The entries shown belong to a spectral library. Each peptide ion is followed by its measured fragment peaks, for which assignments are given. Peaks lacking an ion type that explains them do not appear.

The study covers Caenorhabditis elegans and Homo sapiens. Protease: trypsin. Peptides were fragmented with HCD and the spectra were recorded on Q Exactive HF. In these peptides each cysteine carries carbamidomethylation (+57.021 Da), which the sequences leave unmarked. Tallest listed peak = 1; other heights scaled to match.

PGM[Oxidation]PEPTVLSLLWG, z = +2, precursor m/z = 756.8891
155.081 [0.086] = b(2)
159.091 [1.000] = Imm-W
173.128 [0.063] = internal TV-CO
183.113 [0.108] = internal TV-H2O
199.108 [0.032] = internal PT
201.124 [0.080] = internal TV
227.102 [0.096] = internal PE
238.116 [0.032] = b(3)-CH4SO
262.118 [0.342] = y(2)
272.173 [0.069] = internal LW-CO
280.166 [0.064] = internal PTV-H2O
296.195 [0.049] = internal TVL-H2O
298.175 [0.045] = internal PTV
300.170 [0.056] = internal LW
302.117 [0.259] = b(3)
314.208 [0.049] = internal TVL
375.200 [0.037] = y(3)
411.260 [0.079] = internal PTVL
464.213 [0.094] = b(5)-CH4SO
498.291 [0.043] = internal PTVLS
528.210 [0.232] = b(5)
637.356 [0.076] = internal PEPTVL
708.303 [0.082] = b(7)-H2O
726.312 [0.104] = b(7)
807.376 [0.038] = b(8)-H2O
825.373 [0.194] = b(8)
938.455 [0.063] = b(9)
1007.491 [0.142] = b(10)-H2O
1025.501 [0.093] = b(10)
1120.554 [0.047] = b(11)-H2O
ID confidence: high

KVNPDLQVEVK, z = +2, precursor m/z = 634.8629
101.107 [0.089] = a(1)
102.055 [0.059] = Imm-E
129.102 [1.000] = y(1)-H2O
130.086 [0.150] = y(1)-NH3
147.113 [0.295] = y(1)
210.160 [0.082] = b(2)-H2O
228.170 [0.113] = b(2)
246.181 [0.224] = y(2)
324.202 [0.056] = b(3)-H2O
325.184 [0.082] = b(3)-NH3
342.215 [0.060] = b(3)
357.175 [0.050] = internal DLQ
357.215 [0.048] = y(3)-H2O
375.222 [0.050] = y(3)
454.229 [0.080] = internal PDLQ
474.293 [0.070] = y(4)
553.295 [0.052] = b(10)-NH3(2+)
602.347 [0.045] = y(5)
682.340 [0.074] = internal PDLQVE
715.428 [0.092] = y(6)
795.434 [0.076] = b(7)
927.511 [0.223] = y(8)
1023.547 [0.089] = b(9)
1041.560 [0.140] = y(9)
1140.628 [0.060] = y(10)
ID confidence: high

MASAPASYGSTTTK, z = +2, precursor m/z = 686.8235
104.053 [0.650] = Imm-M
129.102 [0.150] = y(1)-H2O
130.086 [0.059] = y(1)-NH3
131.081 [0.049] = internal AS-CO
136.076 [0.106] = Imm-Y
141.102 [0.236] = internal AP-CO
147.113 [0.138] = y(1)
159.076 [0.115] = internal AS
169.097 [0.271] = internal AP
175.090 [0.573] = a(2)
203.084 [0.516] = b(2)
238.119 [0.065] = internal SAP-H2O
248.160 [0.235] = y(2)
256.129 [0.119] = internal SAP
262.124 [0.050] = a(3)
272.106 [0.752] = b(3)-H2O
290.116 [0.406] = b(3)
343.144 [0.268] = b(4)-H2O
450.254 [0.087] = y(4)
506.750 [0.067] = y(10)(2+)
594.309 [0.264] = y(6)
757.377 [0.186] = y(7)
844.402 [0.337] = y(8)
915.444 [0.219] = y(9)
994.497 [0.110] = y(10)-H2O
1012.494 [1.000] = y(10)
1083.545 [0.063] = y(11)
ID confidence: high